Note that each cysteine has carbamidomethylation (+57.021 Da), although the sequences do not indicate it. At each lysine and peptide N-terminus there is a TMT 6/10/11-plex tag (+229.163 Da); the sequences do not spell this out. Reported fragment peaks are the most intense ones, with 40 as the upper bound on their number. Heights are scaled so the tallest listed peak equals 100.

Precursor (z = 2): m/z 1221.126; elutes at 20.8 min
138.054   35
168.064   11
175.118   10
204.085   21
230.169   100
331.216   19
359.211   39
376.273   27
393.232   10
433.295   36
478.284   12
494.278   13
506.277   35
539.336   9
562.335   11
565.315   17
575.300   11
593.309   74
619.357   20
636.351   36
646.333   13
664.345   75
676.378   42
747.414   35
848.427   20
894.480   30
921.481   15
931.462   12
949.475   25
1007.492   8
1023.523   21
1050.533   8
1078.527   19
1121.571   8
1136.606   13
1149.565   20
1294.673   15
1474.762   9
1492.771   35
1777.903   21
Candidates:
#1 EFSAPSTPTGTLEFAGGEGK [confident]
Chemical formula: C103[13C]8H171N23[15N]2O36 | Calculated mass: 2440.2528 Da | Order not shown by the fragments: P5-S6, P8-T9, G10-T11
Assigned peaks:
138.054   35 "n/a"
168.064   11 "n/a"
175.118   10 "n/a"
204.085   21 "n/a"
230.169   100 "intact tag"
331.216   19 "a1"
359.211   39 "b1"
376.273   27 "y1"
393.232   10 "n/a"
433.295   36 "y2"
478.284   12 "a2"
494.278   13 "n/a"
506.277   35 "b2"
539.336   9 "n/a"
562.335   11 "y3"
565.315   17 "a3"
575.300   11 "b3-H2O"
593.309   74 "b3"
619.357   20 "y4"
636.351   36 "a4"
646.333   13 "b4-H2O"
664.345   75 "b4"
676.378   42 "y5"
747.414   35 "y6"
848.427   20 "b6"
894.480   30 "y7"
921.481   15 "a7"
931.462   12 "b7-H2O"
949.475   25 "b7"
1007.492   8 "n/a"
1023.523   21 "y8"
1050.533   8 "n/a"
1078.527   19 "n/a"
1121.571   8 "n/a"
1136.606   13 "y9"
1149.565   20 "n/a"
1294.673   15 "y11"
1474.762   9 "y13-H2O"
1492.771   35 "y13"
1777.903   21 "y16"

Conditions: Proteins were subjected to digestion with trypsin. Frag. method: HCD.